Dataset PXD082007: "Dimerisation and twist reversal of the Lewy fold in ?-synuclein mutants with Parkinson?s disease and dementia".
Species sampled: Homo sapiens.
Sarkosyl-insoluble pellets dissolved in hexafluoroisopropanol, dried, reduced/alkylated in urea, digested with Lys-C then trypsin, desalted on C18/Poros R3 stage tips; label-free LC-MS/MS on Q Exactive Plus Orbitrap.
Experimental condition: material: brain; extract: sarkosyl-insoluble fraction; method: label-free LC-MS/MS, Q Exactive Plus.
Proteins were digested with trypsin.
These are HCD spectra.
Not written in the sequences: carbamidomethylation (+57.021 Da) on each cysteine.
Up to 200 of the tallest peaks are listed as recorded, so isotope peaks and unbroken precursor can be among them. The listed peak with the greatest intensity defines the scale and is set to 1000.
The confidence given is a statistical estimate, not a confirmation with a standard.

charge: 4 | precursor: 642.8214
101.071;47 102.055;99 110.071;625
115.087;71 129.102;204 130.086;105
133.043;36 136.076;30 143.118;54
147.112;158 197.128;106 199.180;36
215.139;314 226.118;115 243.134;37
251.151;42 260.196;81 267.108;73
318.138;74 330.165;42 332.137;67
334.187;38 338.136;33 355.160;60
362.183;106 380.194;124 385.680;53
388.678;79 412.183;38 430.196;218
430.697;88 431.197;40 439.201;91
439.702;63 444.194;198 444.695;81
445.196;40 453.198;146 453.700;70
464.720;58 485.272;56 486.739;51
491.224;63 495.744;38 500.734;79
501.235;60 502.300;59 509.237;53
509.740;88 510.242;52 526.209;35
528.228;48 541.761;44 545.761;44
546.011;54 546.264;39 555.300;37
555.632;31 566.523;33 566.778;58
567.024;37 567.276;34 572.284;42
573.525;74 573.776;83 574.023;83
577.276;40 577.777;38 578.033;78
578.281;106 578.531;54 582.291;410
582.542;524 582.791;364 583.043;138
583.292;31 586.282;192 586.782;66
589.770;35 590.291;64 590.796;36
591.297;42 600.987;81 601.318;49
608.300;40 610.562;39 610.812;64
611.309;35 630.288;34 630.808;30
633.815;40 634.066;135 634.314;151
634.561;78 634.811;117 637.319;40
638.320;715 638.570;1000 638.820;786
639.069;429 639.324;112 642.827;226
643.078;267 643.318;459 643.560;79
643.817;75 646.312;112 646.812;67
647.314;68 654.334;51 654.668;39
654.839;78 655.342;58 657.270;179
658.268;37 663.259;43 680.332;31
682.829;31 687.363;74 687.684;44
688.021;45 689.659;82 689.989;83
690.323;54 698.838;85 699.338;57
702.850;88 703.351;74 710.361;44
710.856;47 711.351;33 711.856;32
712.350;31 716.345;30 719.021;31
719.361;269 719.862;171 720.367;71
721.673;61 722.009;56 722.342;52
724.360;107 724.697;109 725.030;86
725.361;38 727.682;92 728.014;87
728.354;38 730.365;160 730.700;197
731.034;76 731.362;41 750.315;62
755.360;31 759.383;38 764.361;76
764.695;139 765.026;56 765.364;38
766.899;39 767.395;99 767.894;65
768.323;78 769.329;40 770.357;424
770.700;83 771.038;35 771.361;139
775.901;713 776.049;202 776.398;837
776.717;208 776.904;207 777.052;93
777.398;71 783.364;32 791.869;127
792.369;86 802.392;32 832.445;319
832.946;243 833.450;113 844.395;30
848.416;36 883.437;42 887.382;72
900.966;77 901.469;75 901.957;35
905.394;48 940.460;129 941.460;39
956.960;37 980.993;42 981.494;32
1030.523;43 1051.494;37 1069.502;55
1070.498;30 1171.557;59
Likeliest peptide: ELHEVCHLLEQERQQHNQLK
Certainty: 99%
Chemical formula: C108H174N36O35S; Monoisotopic mass: 2567.2663 Da; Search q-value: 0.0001; Protein match: Rab GTPase-binding effector protein 1 (RABEP1, Q15276); Residues: 258-277; Taxon: Homo sapiens; Measured neutral mass: 2567.256 Da; Order not fixed by the main ion series: Q11-H16
Peak assignments: 147.112 = y1, 260.196 = y2, 502.300 = y4, 654.839 = y10 2+, 719.361 = y11 2+, 775.901 = y12 2+, 832.445 = y13 2+, 555.300 = y13 3+, 900.966 = y14 2+, 600.987 = y14 3+, 980.993 = y15 2+, 654.334 = y15 3+, 1030.523 = y16 2+, 687.363 = y16 3+, 730.365 = y17 3+, 776.049 = y18 3+, 610.562 = y19 4+, 243.134 = b2, 380.194 = b3, 509.237 = b4, 608.300 = b5, 768.323 = b6, 905.394 = b7, 453.198 = b7 2+, 509.740 = b8 2+, 630.808 = b10 2+, 689.659 = b16 3+, 727.682 = b17 3+, 770.357 = b18 3+, 129.102 = y1-H2O, 130.086 = y1-NH3, 485.272 = y4-NH3, 582.291 = y9-NH3 2+, 710.361 = y11-H2O 2+, 710.856 = y11-NH3 2+, 766.899 = y12-H2O 2+, 767.395 = y12-NH3 2+, 362.183 = b3-H2O, 491.224 = b4-H2O, 590.291 = b5-H2O, 750.315 = b6-H2O, 887.382 = b7-H2O, 444.194 = b7-H2O 2+, 500.734 = b8-H2O 2+, 956.960 = b15-NH3 2+, 102.055 = a1, 215.139 = a2, 638.320 = p-H2O 4+, 638.570 = p-NH3 4+, 251.151 = internal LH, 267.108 = internal HE, 526.209 = internal HEVC, 101.071 = imm Q, 110.071 = imm H, 133.043 = imm C(cam), 444.695 = b7-H2O 2+ 13C, 445.196 = b7-H2O 2+ 13C2, 453.700 = b7 2+ 13C, 501.235 = b8-H2O 2+ 13C, 510.242 = b8 2+ 13C, 555.632 = y13 3+ 13C, 582.791 = y9-NH3 2+ 13C, 583.292 = y9-NH3 2+ 13C2, 591.297 = b5-H2O 13C, 601.318 = y14 3+ 13C, 610.812 = y19 4+ 13C, 638.820 = p-NH3 4+ 13C, 639.069 = p-NH3 4+ 13C2, 639.324 = p-NH3 4+ 13C3, 654.668 = y15 3+ 13C, 655.342 = y10 2+ 13C, 689.989 = b16 3+ 13C, 690.323 = b16 3+ 13C2, 711.351 = y11-NH3 2+ 13C, 711.856 = y11-NH3 2+ 13C2, 719.862 = y11 2+ 13C, 720.367 = y11 2+ 13C2, 728.014 = b17 3+ 13C, 728.354 = b17 3+ 13C2, 730.700 = y17 3+ 13C, 731.034 = y17 3+ 13C2, 767.894 = y12-NH3 2+ 13C, 769.329 = b6 13C, 776.398 = y12 2+ 13C, 776.904 = y12 2+ 13C2, 777.398 = y12 2+ 13C3, 832.946 = y13 2+ 13C, 833.450 = y13 2+ 13C2, 901.469 = y14 2+ 13C, 981.494 = y15 2+ 13C